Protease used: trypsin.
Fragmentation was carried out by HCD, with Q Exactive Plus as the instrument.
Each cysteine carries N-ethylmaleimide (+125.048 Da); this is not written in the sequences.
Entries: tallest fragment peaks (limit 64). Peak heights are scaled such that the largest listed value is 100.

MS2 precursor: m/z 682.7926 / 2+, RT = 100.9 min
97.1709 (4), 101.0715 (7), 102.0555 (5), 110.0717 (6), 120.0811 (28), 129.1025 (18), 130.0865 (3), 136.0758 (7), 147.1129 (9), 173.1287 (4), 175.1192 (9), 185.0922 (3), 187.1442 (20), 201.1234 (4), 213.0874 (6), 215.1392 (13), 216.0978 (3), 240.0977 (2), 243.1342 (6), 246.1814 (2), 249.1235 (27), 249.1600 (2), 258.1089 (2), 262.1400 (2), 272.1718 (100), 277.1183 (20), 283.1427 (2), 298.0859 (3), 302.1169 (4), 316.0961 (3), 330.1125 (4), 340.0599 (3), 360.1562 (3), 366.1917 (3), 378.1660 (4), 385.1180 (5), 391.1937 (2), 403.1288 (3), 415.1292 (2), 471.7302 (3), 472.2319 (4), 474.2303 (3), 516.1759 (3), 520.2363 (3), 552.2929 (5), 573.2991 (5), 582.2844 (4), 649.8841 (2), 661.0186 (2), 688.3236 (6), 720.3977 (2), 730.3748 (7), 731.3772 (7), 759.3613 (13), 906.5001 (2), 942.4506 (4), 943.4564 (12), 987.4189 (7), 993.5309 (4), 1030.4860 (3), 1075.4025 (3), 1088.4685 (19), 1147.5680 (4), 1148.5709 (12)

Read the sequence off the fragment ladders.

The neutral mass of the precursor (m/z 682.7926, 2+) is 1363.571 Da.

Reading the y ions from the C-terminus, with water plus a proton (19.018) as the start:
y1 175.1192: +156.1014 = R
y2 272.1718: +97.0526 = P
y4 474.2303: +202.0585 = a gap, perhaps A + M, or D + S
y5 573.2991: +99.0688 = V
y6 688.3236: +115.0245 = D
y7 759.3613: +71.0377 = A
y8 987.4189: +228.0576 = C(+125.05)
y9 1088.4685: +101.0496 = T
Taking the last y ion from MH+ leaves 276.11 = a gap, perhaps E + F

b ions, from the N-terminus, starting at a proton (1.007):
b2 277.1183: +276.1110 = a gap, perhaps E + F
b3 378.1660: +101.0477 = T

Reading, N- to C-terminus: {276.1110}TCADV{202.0585}PR (unresolved stretches are given as masses).

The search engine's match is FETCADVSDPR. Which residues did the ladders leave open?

276.1110 Da is FE, whose residues add up to 276.111.
202.0585 Da is SD, whose residues add up to 202.059.
Its calculated mass is 1363.571 Da, and the precursor gives 1363.571.

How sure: 99%
Interpreted peaks: 272.1718 y2, 120.0811 Imm-F, 249.1235 a2, 277.1183 b2, 1088.4685 y9, 759.3613 y7, 175.1192 y1, 987.4189 y8, 688.3236 y6, 213.0874 internal-DP, 102.0555 Imm-E, 573.2991 y5, 302.1169 internal-TC-CO, 378.1660 b3, 330.1125 internal-TC, 474.2303 y4, 360.1562 b3-H2O, 516.1759 internal-TCAD, 185.0922 internal-DP-CO, 1075.4025 b9-H2O, 415.1292 internal-CAD